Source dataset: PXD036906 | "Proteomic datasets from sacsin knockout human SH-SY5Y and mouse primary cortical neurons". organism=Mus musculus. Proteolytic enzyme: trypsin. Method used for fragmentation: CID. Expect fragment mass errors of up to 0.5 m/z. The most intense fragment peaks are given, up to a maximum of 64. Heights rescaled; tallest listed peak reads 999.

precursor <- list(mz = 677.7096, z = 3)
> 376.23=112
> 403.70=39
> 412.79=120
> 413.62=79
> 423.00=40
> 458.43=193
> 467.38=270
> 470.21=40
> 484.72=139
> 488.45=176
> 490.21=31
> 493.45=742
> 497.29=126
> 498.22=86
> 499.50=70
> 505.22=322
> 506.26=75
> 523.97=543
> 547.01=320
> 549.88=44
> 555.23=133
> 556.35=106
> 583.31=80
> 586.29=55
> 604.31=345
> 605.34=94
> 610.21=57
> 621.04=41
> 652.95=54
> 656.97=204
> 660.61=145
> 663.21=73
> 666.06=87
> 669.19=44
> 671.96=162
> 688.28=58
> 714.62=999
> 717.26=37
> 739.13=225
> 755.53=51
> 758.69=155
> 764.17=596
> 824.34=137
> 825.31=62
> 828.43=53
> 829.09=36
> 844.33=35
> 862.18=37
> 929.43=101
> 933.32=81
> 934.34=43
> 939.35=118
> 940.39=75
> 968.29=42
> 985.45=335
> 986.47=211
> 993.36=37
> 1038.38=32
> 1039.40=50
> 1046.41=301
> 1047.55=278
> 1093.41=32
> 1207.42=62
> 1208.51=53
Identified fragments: 555.23 y5; 824.34 y8; 412.79 y8^2; 939.35 y9; 470.21 y9^2; 1038.38 y10; 490.21 b2; 862.18 b6; 993.36 b7; 497.29 b7^2; 547.01 b8^2; 1207.42 b9; 604.31 b9^2; 652.95 b10^2; 739.13 b12^2; 929.43 b16^2; 844.33 b6-H2O; 825.31 y8 isotope; 940.39 y9 isotope; 1208.51 b9 isotope
Putative peptide: (tmt)-LFPTSSMVDPATGPLLR (0.99)
PTMs: a TMT 6/10/11-plex tag on the N-terminus
Formula: C89[13C]4H152N21[15N]O26S
Calculated mass: 2030.1073 Da
Precursor error: -0.2 ppm
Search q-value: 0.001
Protein's organism: Mus musculus
Residues whose order the peaks leave open: L1-F2, P3-S6, A11-T12, G13-L16